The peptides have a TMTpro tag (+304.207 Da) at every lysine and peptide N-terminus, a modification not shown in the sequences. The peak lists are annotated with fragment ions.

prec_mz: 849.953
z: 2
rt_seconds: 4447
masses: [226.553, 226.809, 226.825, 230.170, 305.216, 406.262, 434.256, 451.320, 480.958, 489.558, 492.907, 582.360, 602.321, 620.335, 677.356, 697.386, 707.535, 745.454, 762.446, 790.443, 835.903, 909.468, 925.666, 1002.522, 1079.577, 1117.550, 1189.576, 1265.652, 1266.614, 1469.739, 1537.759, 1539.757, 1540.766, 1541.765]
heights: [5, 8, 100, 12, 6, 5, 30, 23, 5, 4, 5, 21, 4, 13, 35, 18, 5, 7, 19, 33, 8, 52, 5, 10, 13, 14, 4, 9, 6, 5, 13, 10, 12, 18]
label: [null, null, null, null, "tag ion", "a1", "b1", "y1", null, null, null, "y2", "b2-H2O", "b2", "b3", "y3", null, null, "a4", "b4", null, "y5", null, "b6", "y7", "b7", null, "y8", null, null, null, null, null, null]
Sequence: EWGLPDDMK
Probability correct: 99%
PTMs: only the fixed ones
Chemical formula: C64[13C]14H121N13[15N]4O22S
Calculated monoisotopic mass: 1697.8944 Da
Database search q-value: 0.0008
Protein match: Probable periplasmic serine endoprotease DegP-like (algY, Q6MJH7)
Position in protein: 403-411
Protein's organism: Bdellovibrio bacteriovorus

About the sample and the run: Origin (species): Bdellovibrio bacteriovorus HD100. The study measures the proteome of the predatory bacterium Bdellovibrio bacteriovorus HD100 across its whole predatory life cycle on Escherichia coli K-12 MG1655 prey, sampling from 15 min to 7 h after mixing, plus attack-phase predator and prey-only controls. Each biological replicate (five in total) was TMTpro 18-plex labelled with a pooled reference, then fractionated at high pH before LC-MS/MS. Experimental condition: strain: HD100 and K-12 MG1655; material: cell pellet; genotype: wild type; medium: Ca/HEPES buffer. Proteolytic enzyme: trypsin. Measured on Orbitrap Fusion Lumos.